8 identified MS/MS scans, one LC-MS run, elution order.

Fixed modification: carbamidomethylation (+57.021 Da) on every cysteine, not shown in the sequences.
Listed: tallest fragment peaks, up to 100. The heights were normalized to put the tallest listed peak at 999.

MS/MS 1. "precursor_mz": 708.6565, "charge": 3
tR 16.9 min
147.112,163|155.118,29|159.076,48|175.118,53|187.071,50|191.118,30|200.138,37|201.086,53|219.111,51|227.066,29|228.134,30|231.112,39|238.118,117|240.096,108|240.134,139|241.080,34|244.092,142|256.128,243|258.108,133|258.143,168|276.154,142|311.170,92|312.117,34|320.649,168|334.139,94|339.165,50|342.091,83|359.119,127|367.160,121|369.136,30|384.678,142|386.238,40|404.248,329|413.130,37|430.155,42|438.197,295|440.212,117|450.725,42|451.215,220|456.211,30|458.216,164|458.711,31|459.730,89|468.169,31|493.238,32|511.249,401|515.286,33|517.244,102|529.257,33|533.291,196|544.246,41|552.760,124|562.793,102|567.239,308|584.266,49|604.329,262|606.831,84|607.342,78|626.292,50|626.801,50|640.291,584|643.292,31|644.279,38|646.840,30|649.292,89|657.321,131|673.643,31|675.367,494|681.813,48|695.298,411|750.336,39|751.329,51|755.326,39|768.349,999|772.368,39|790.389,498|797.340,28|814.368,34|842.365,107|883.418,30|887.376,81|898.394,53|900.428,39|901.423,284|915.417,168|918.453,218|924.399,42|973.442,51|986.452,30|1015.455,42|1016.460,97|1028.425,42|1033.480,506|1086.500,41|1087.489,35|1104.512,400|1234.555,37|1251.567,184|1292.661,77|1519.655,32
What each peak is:
| m/z | ion |
|---|---|
| 147.112 | y1 |
| 231.112 | b2 |
| 258.143 | y5-18^2 |
| 515.286 | y5-18 |
| 517.244 | y9^2 |
| 533.291 | y5 |
| 544.246 | y10-17^2 |
| 552.760 | y10^2 |
| 626.292 | y11^2 |
| 681.813 | y12-18^2 |
| 755.326 | y13^2 |
| 797.340 | y14-17^2 |
| 1015.455 | y9-18 |
| 1016.460 | y9-17 |
| 1033.480 | y9 |
| 1086.500 | y10-18 |
| 1087.489 | y10-17 |
| 1104.512 | y10 |
| 1234.555 | y11-17 |
| 1251.567 | y11 |
Candidate sequences:
  MVWPTEEM(ox)AAEHYADLSK, 0.90

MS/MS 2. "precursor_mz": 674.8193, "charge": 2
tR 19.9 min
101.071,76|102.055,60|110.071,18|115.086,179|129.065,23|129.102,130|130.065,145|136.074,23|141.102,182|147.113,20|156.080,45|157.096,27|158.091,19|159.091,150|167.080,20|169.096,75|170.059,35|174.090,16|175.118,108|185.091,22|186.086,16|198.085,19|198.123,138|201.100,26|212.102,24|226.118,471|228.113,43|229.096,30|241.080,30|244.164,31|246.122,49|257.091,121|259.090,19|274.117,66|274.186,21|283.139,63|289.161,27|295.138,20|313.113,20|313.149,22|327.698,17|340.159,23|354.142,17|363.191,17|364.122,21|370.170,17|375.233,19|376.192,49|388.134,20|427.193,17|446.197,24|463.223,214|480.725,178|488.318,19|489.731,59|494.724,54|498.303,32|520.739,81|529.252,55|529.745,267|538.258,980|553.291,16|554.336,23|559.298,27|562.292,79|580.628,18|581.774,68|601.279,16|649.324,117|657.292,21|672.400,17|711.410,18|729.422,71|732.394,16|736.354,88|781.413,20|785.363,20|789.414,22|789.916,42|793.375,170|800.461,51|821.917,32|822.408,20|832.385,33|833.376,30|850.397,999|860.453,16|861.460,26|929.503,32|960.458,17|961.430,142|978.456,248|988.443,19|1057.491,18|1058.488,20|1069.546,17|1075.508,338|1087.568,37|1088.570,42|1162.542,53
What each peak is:
| m/z | ion |
|---|---|
| 101.071 | imm(Q) |
| 157.096 | int. SP-28 |
| 158.091 | y1-17 |
| 159.091 | imm(W) |
| 167.080 | int. SP-18 |
| 175.118 | y1 |
| 185.091 | int. SP |
| 186.086 | int. QG |
| 198.123 | int. PQ-28 |
| 226.118 | int. PQ |
| 246.122 | a2 |
| 274.117 | b2 |
| 283.139 | int. PQG |
| 289.161 | y2 |
| 295.138 | int. SPQ-18 |
| 313.149 | int. SPQ |
| 340.159 | int. PQGG |
| 370.170 | int. SPQG |
| 376.192 | y3 |
| 427.193 | int. PQGGS |
| 446.197 | y4-17 |
| 463.223 | y4 |
| 480.725 | y10-18^2 |
| 489.731 | y10^2 |
| 529.252 | y11-18^2 |
| 529.745 | y11-17^2 |
| 538.258 | y11^2 |
| 562.292 | y5 |
| 581.774 | y12^2 |
| 649.324 | y6 |
| 736.354 | y7 |
| 793.375 | y8 |
| 832.385 | y9-18 |
| 833.376 | y9-17 |
| 850.397 | y9 |
| 961.430 | y10-17 |
| 978.456 | y10 |
| 1057.491 | y11-18 |
| 1058.488 | y11-17 |
| 1075.508 | y11 |
| 1162.542 | y12 |
Candidate sequences:
  WSPQGGSSVSSNR, 0.99

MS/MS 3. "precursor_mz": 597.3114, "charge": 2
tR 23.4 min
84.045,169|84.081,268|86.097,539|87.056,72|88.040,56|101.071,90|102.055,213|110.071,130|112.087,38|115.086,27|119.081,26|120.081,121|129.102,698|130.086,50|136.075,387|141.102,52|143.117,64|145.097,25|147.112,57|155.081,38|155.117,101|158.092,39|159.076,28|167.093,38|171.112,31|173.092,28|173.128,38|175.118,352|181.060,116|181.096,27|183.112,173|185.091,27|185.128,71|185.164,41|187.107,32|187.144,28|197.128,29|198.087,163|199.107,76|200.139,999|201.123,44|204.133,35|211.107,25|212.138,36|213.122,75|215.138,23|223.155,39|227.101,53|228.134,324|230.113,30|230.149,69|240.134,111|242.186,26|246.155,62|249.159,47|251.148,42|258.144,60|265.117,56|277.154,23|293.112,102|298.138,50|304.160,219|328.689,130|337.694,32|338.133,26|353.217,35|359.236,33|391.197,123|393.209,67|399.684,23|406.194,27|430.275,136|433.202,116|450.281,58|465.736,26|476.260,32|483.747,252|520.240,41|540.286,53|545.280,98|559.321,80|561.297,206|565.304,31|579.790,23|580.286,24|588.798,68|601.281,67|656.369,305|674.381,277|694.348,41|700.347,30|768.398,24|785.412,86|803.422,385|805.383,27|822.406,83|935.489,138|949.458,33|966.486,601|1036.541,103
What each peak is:
| m/z | ion |
|---|---|
| 84.045 | imm(E-18) |
| 84.081 | imm(K-17) |
| 86.097 | imm(L/I) |
| 87.056 | a1 |
| 102.055 | imm(E) |
| 112.087 | imm(R-17) |
| 136.075 | imm(Y) |
| 158.092 | y1-17 |
| 175.118 | y1 |
| 200.139 | a2 |
| 211.107 | b2-17 |
| 228.134 | b2 |
| 230.149 | int. KE-28 |
| 240.134 | int. KE-18 |
| 242.186 | int. LK |
| 249.159 | int. LY-28 |
| 258.144 | int. KE |
| 265.117 | int. YE-28 |
| 277.154 | int. LY |
| 293.112 | int. YE |
| 304.160 | y2 |
| 328.689 | y5-18^2 |
| 337.694 | y5^2 |
| 391.197 | b3 |
| 393.209 | y6-18^2 |
| 406.194 | int. LYE |
| 433.202 | y3 |
| 483.747 | y7^2 |
| 520.240 | b4 |
| 540.286 | y8^2 |
| 561.297 | y4 |
| 588.798 | precursor-17^2 |
| 656.369 | y5-18 |
| 674.381 | y5 |
| 785.412 | y6-18 |
| 803.422 | y6 |
| 949.458 | y7-17 |
| 966.486 | y7 |
Candidate sequences:
  NLYELKEER, 0.99

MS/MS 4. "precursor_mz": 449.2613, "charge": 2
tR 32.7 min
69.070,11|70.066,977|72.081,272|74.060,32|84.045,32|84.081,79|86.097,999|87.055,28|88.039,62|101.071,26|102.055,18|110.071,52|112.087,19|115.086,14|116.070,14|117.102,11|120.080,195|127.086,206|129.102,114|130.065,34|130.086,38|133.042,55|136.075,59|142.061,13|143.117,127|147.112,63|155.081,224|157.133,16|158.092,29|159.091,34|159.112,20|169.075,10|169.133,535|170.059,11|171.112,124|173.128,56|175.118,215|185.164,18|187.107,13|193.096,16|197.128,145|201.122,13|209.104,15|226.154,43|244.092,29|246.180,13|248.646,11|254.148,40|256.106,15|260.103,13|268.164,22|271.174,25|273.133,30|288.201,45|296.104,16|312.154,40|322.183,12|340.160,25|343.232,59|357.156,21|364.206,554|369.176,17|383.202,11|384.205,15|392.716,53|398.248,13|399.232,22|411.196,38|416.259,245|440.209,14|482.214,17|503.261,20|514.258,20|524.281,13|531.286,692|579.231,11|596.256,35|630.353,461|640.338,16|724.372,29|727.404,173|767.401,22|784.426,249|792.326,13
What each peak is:
| m/z | ion |
|---|---|
| 70.066 | imm(P) |
| 72.081 | imm(V) |
| 84.045 | imm(Q-17) |
| 86.097 | imm(L/I) |
| 88.039 | imm(D) |
| 101.071 | imm(Q) |
| 112.087 | imm(R-17) |
| 127.086 | int. GP-28 |
| 143.117 | a2 |
| 155.081 | int. GP |
| 158.092 | y1-17 |
| 169.133 | int. PV-28 |
| 171.112 | b2 |
| 175.118 | y1 |
| 197.128 | int. PV |
| 244.092 | int. DQ |
| 254.148 | int. GPV |
| 268.164 | b3 |
| 271.174 | y2-17 |
| 288.201 | y2 |
| 312.154 | int. PVD |
| 364.206 | y6^2 |
| 369.176 | int. GPVD |
| 384.205 | y7-17^2 |
| 392.716 | y7^2 |
| 398.248 | y3-18 |
| 399.232 | y3-17 |
| 416.259 | y3 |
| 440.209 | int. PVDQ |
| 514.258 | y4-17 |
| 531.286 | y4 |
| 630.353 | y5 |
| 727.404 | y6 |
| 767.401 | y7-17 |
| 784.426 | y7 |
Candidate sequences:
  LGPVDQLR, 0.99

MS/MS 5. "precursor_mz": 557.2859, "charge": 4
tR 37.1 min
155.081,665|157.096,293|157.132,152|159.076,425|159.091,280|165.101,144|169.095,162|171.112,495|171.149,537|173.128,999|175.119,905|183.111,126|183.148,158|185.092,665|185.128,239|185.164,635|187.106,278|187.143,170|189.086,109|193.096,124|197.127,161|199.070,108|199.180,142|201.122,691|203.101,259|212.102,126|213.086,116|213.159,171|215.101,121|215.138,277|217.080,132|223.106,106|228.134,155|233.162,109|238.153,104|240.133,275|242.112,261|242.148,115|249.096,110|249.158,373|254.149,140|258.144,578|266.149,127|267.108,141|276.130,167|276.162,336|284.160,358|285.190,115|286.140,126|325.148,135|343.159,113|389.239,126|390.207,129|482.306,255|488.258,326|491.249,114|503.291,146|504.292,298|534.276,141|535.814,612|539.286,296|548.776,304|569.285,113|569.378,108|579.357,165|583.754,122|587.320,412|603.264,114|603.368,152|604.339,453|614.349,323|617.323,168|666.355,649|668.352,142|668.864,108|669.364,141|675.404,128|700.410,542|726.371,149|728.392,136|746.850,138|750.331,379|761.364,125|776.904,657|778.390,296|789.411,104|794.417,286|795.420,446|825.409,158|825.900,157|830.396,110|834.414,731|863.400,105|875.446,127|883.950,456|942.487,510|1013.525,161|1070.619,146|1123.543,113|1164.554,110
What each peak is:
| m/z | ion |
|---|---|
| 159.076 | b2 |
| 242.112 | b3-18 |
| 258.144 | y2-18 |
| 343.159 | b4-18 |
| 389.239 | y3 |
| 535.814 | y9^2 |
| 603.368 | y5 |
| 604.339 | y10^2 |
| 668.864 | y11^2 |
| 669.364 | y11^2+i |
| 726.371 | y12^2 |
| 776.904 | y13^2 |
| 825.409 | y14-18^2 |
| 825.900 | y14-17^2 |
| 834.414 | y14^2 |
| 875.446 | y15-17^2 |
| 883.950 | y15^2 |
| 1070.619 | y9 |
Candidate sequences:
  GTTTVVDTDEHPRVDTLLEK, 0.99

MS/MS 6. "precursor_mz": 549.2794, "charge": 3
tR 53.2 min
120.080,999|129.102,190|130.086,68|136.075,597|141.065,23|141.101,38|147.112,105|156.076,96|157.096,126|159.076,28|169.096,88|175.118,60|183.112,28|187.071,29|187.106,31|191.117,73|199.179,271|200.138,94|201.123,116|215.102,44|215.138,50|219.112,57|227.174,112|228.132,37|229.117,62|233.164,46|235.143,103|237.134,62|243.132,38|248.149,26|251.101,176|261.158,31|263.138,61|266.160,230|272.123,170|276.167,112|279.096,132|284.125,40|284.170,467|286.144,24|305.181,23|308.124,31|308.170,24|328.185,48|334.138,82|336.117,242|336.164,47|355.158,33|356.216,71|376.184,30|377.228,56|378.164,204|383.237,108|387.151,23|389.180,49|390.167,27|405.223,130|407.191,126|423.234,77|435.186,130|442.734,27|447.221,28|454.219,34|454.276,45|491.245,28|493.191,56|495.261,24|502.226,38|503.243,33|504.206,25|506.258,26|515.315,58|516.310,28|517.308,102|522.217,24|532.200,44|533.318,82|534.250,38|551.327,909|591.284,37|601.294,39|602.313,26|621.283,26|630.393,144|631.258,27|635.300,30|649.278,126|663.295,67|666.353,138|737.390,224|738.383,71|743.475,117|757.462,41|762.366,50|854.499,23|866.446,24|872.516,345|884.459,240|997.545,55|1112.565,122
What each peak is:
| m/z | ion |
|---|---|
| 120.080 | imm(F) |
| 129.102 | a2 |
| 130.086 | y1-17 |
| 136.075 | imm(Y) |
| 141.101 | int. PA-28 |
| 147.112 | y1 |
| 157.096 | b2 |
| 159.076 | int. AD-28 |
| 169.096 | int. PA |
| 187.071 | int. AD |
| 187.106 | int. VD-28 |
| 191.117 | int. FA-28 |
| 201.123 | int. DI-28 |
| 215.102 | int. VD |
| 219.112 | int. FA |
| 229.117 | int. DI |
| 233.164 | int. IF-28 |
| 235.143 | int. YV-28 |
| 237.134 | int. VH |
| 251.101 | int. DY-28 |
| 261.158 | int. IF |
| 263.138 | int. YV |
| 266.160 | y2-18 |
| 272.123 | b3 |
| 276.167 | y5^2 |
| 279.096 | int. DY |
| 284.125 | int. ADP |
| 284.170 | y2 |
| 308.170 | int. AVH |
| 328.185 | int. VDI |
| 334.138 | int. FAD |
| 336.117 | int. GDY |
| 355.158 | int. ADPA |
| 376.184 | int. DIF |
| 378.164 | int. DYV |
| 383.237 | y3 |
| 405.223 | int. PAVH |
| 407.191 | a4 |
| 435.186 | b4 |
| 442.734 | y8^2 |
| 447.221 | int. DIFA |
| 454.276 | y4 |
| 491.245 | int. YVDI |
| 493.191 | int. DYVD |
| 506.258 | a5 |
| 534.250 | b5 |
| 551.327 | y5 |
| 621.283 | a6 |
| 649.278 | b6 |
| 666.353 | y6 |
| 737.390 | y7 |
| 762.366 | b7 |
| 866.446 | y8-18 |
| 884.459 | y8 |
| 997.545 | y9 |
| 1112.565 | y10 |
Candidate sequences:
  VGDYVDIFADPAVHK, 0.99

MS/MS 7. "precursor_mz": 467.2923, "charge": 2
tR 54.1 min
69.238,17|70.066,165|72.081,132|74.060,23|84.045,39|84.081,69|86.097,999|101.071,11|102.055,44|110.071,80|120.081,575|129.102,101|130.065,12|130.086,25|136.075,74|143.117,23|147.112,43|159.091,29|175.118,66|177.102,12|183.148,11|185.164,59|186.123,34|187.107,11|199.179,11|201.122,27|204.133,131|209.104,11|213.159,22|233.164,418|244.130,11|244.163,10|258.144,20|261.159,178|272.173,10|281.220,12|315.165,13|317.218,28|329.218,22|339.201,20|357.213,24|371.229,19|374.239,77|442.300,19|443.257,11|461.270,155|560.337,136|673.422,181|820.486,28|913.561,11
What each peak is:
| m/z | ion |
|---|---|
| 72.081 | imm(V) |
| 84.081 | imm(K-17) |
| 86.097 | imm(L/I) |
| 120.081 | imm(F) |
| 129.102 | y1-18 |
| 130.086 | y1-17 |
| 147.112 | y1 |
| 185.164 | int. VI-28 |
| 186.123 | y2-18 |
| 187.107 | y2-17 |
| 201.122 | b2 |
| 204.133 | y2 |
| 213.159 | int. VI |
| 244.130 | y3-17 |
| 244.163 | y5^2 |
| 261.159 | y3 |
| 357.213 | y4-17 |
| 374.239 | y4 |
| 560.337 | b5 |
| 673.422 | b6 |
| 820.486 | y8 |
Candidate sequences:
  LSFVILGGK, 0.99

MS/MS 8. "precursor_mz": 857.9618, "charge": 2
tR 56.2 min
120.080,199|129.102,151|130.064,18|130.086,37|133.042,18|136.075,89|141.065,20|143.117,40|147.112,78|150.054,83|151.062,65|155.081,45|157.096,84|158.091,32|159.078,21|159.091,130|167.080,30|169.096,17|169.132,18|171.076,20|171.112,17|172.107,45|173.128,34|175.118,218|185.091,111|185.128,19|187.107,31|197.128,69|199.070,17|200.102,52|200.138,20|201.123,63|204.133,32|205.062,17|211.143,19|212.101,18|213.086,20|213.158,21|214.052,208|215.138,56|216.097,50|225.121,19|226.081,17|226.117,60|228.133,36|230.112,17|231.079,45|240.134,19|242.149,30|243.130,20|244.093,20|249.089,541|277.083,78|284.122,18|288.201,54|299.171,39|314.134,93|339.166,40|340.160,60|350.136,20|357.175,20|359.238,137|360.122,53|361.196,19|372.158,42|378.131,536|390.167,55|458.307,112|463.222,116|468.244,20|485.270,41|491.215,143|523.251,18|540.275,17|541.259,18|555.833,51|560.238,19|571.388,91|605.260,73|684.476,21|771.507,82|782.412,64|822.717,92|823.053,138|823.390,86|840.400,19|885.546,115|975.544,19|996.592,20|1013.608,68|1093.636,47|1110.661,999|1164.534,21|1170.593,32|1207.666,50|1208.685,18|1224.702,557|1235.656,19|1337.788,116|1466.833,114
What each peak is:
| m/z | ion |
|---|---|
| 143.117 | int. VA-28 |
| 158.091 | y1-17 |
| 171.112 | int. VA |
| 173.128 | int. SI-28 |
| 175.118 | y1 |
| 185.091 | b2-64 |
| 185.128 | int. AL |
| 200.138 | int. IN-28 |
| 201.123 | int. SI |
| 212.101 | int. NP |
| 213.158 | int. IV |
| 226.117 | int. PQ |
| 228.133 | int. IN |
| 231.079 | b2-18 |
| 249.089 | b2 |
| 277.083 | int. M(ox)E |
| 288.201 | y2 |
| 314.134 | b3-64 |
| 339.166 | int. EIN-18 |
| 340.160 | int. NPQ |
| 350.136 | a3 |
| 357.175 | int. EIN |
| 359.238 | y3 |
| 360.122 | b3-18 |
| 372.158 | int. M(ox)EI-18 |
| 378.131 | b3 |
| 390.167 | int. M(ox)EI |
| 458.307 | y4 |
| 463.222 | a4 |
| 491.215 | b4 |
| 540.275 | int. PQNSI |
| 541.259 | b5-64 |
| 555.833 | y10^2 |
| 571.388 | y5 |
| 605.260 | b5 |
| 684.476 | y6 |
| 771.507 | y7 |
| 885.546 | y8 |
| 1013.608 | y9 |
| 1093.636 | y10-17 |
| 1110.661 | y10 |
| 1207.666 | y11-17 |
| 1224.702 | y11 |
| 1337.788 | y12 |
| 1466.833 | y13 |
Candidate sequences:
  TM(ox)EINPQNSIIVALR, 0.99

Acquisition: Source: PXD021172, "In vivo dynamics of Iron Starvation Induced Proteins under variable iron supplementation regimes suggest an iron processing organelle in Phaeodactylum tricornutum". The sample analysed here came from Phaeodactylum tricornutum. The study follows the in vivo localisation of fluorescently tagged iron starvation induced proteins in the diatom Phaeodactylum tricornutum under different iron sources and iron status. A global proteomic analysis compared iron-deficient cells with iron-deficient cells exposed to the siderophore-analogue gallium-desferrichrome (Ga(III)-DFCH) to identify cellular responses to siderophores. The peptides result from digestion with trypsin. The instrument in this experiment was Q Exactive Plus.